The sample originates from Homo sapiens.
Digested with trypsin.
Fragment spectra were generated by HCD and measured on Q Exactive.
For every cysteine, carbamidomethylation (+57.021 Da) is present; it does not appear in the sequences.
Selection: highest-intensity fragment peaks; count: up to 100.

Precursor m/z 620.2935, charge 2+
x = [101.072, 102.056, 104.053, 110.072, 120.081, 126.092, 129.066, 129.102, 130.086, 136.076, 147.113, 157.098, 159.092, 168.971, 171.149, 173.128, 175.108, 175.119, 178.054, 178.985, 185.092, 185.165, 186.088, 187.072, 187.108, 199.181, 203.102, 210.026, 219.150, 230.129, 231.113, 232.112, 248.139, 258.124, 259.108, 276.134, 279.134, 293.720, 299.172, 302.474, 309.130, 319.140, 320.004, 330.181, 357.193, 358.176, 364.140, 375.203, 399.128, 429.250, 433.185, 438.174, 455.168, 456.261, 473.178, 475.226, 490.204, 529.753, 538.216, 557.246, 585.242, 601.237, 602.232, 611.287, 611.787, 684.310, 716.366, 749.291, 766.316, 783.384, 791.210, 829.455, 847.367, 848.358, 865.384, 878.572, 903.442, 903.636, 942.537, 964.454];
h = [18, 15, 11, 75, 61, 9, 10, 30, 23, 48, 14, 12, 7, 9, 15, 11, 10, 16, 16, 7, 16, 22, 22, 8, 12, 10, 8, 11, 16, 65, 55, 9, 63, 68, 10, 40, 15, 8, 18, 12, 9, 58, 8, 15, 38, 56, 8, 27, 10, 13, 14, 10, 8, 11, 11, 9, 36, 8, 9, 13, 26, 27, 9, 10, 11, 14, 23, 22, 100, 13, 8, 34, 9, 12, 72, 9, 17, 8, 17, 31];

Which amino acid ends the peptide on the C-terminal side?
That is tyrosine (Y).

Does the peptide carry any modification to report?
Nope.

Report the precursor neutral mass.
By the relation M = (m/z − 1.00728) × 2, M is 1238.572 Da.

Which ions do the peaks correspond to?
319.140 is y2, 433.185 is y3, 490.204 is y4, 766.316 is y6, 865.384 is y7, 964.454 is y8, 276.134 is b2, 375.203 is b3, 529.753 is b9++, 473.178 is y4-NH3, 601.237 is y5-H2O, 749.291 is y6-NH3, 847.367 is y7-H2O, 848.358 is y7-NH3, 258.124 is b2-H2O, 259.108 is b2-NH3, 357.193 is b3-H2O, 358.176 is b3-NH3, 456.261 is b4-H2O, 903.442 is b8-H2O, 101.072 is a1, 248.139 is a2, 611.287 is p-H2O++, 187.072 is internal EG, 309.130 is internal GNH, 438.174 is internal EGNH, 102.056 is immonium E, 110.072 is immonium H, 120.081 is immonium F, 136.076 is immonium Y, 611.787 is p-H2O++ isotope

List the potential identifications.
QFVVFEGNHY
Confidence: 0.99